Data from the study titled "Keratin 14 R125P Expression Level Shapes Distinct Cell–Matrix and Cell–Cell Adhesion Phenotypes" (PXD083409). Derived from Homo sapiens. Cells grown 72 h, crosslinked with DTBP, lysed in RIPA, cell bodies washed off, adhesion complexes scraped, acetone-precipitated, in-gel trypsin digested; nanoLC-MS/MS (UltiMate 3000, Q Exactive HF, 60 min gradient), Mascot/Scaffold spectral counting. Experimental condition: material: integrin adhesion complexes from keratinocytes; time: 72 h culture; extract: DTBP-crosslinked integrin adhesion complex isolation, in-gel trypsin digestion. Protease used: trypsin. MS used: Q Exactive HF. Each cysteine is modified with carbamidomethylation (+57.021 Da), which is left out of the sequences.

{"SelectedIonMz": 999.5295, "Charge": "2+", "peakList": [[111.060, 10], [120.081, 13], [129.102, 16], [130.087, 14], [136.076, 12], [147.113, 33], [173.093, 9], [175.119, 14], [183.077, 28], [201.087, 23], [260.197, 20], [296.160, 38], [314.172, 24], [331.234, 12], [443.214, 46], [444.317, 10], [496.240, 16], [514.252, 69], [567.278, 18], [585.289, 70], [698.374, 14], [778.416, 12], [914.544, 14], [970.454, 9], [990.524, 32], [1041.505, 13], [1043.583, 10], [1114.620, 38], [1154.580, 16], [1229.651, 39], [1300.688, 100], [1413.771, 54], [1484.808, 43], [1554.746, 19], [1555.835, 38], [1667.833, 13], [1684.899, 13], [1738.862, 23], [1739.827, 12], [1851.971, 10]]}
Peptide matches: {"[Acetyl]-ASLEAAIADAEQRGELAIK": "80%"}
Measured neutral mass: 1997.044 Da
Matched peaks: {"y1": 147.113, "y2": 260.197, "y3": 331.234, "y4": 444.317, "y8": 914.544, "y9": 1043.583, "y10": 1114.620, "y11": 1229.651, "y12": 1300.688, "y13": 1413.771, "y14": 1484.808, "y15": 1555.835, "y16": 1684.899, "b2": 201.087, "b3": 314.172, "b4": 443.214, "b5": 514.252, "b6": 585.289, "b7": 698.374, "b15": 1554.746, "b16": 1667.833, "b17": 1738.862, "y1-18": 129.102, "y1-17": 130.087, "b2-18": 183.077, "b3-18": 296.160, "b5-18": 496.240, "b6-18": 567.278, "a2": 173.093, "precursor-18^2": 990.524}